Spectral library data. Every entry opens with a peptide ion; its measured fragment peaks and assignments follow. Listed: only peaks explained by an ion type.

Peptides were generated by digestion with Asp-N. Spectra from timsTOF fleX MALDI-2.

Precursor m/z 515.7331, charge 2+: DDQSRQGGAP
BEGIN PEAKS
- Peak: 231.06 / 26 b2
- Peak: 244.13 / 20 y3
- Peak: 331.13 / 22 a3
- Peak: 584.24 / 23 b5-H2O
- Peak: 585.31 / 21 y6
- Peak: 672.34 / 100 y7
- Peak: 800.39 / 29 y8
- Peak: 816.36 / 47 a8
- Peak: 826.34 / 43 b8-H2O
- Peak: 844.35 / 55 b8
- Peak: 898.39 / 22 y9-NH3
- Peak: 915.38 / 36 b9
END PEAKS
Reliability: 0.99

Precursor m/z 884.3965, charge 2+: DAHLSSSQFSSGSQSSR
BEGIN PEAKS
- Peak: 437.21 / 23 b4
- Peak: 496.25 / 19 a5
- Peak: 506.23 / 23 b5-H2O
- Peak: 524.25 / 30 b5
- Peak: 579.25 / 23 y11²⁺
- Peak: 708.33 / 18 y7
- Peak: 791.37 / 75 y15²⁺
- Peak: 791.87 / 100 y15²⁺ isotope
- Peak: 795.35 / 27 y8
- Peak: 808.35 / 50 b8-H2O
- Peak: 826.87 / 18 y16²⁺
- Peak: 875.40 / 22 precursor-H2O²⁺
- Peak: 1060.46 / 28 b10
- Peak: 1070.49 / 49 y10
- Peak: 1157.53 / 23 y11
- Peak: 1244.54 / 58 y12
- Peak: 1331.58 / 35 y13
- Peak: 1444.66 / 31 y14
END PEAKS
Reliability: 0.99

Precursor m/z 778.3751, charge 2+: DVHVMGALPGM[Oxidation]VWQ
BEGIN PEAKS
- Peak: 333.15 / 33 y2
- Peak: 352.16 / 100 b3
- Peak: 451.22 / 16 b4
- Peak: 582.27 / 37 b5
- Peak: 639.29 / 33 b6
- Peak: 710.34 / 6 b7
- Peak: 733.33 / 9 y6
- Peak: 823.41 / 59 b8
- Peak: 1124.53 / 19 b11
- Peak: 1223.60 / 9 b12
- Peak: 1409.67 / 11 b13
END PEAKS
Reliability: 0.95